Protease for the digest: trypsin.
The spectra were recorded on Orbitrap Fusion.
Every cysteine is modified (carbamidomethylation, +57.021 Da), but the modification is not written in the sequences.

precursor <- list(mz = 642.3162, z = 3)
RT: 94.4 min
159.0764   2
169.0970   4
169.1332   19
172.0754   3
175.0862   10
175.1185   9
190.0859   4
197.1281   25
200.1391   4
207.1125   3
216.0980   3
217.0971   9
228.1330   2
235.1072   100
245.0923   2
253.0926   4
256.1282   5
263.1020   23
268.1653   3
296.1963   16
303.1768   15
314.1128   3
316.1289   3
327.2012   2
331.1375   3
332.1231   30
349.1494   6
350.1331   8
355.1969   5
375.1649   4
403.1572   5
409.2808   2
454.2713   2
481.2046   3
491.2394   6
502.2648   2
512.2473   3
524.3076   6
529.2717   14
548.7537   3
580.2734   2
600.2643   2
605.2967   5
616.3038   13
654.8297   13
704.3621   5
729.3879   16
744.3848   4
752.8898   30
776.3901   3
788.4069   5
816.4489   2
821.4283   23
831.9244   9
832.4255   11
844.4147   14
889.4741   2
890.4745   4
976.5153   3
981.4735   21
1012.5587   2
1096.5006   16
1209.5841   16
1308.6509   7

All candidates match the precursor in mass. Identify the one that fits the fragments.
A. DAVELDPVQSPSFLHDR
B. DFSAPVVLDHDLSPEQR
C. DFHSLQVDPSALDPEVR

B, that is, DFSAPVVLDHDLSPEQR. Totals of matched b and y ions: 1 for A, 20 for B and 3 for C.

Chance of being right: 99%
Ions assigned: 159.0764 internal-SA, 169.0970 internal-AP, 169.1332 internal-PV-CO, 175.1185 y1, 197.1281 internal-PV, 235.1072 a2, 245.0923 b2-H2O, 253.0926 internal-DH, 256.1282 internal-SAP, 263.1020 b2, 268.1653 internal-APV, 296.1963 internal-PVV, 303.1768 y2, 332.1231 b3-H2O, 350.1331 b3, 355.1969 internal-SAPV, 403.1572 b4-H2O, 409.2808 internal-PVVL, 481.2046 internal-LDHD, 491.2394 y8 2+, 512.2473 y4-NH3, 524.3076 internal-PVVLD, 529.2717 y4, 548.7537 y9 2+, 605.2967 y10 2+, 616.3038 y5, 654.8297 y11 2+, 704.3621 y12 2+, 729.3879 y6, 752.8898 y13 2+, 788.4069 y14 2+, 831.9244 y15 2+, 832.4255 y15 2+ 13C, 844.4147 y7, 981.4735 y8, 1096.5006 y9, 1209.5841 y10, 1308.6509 y11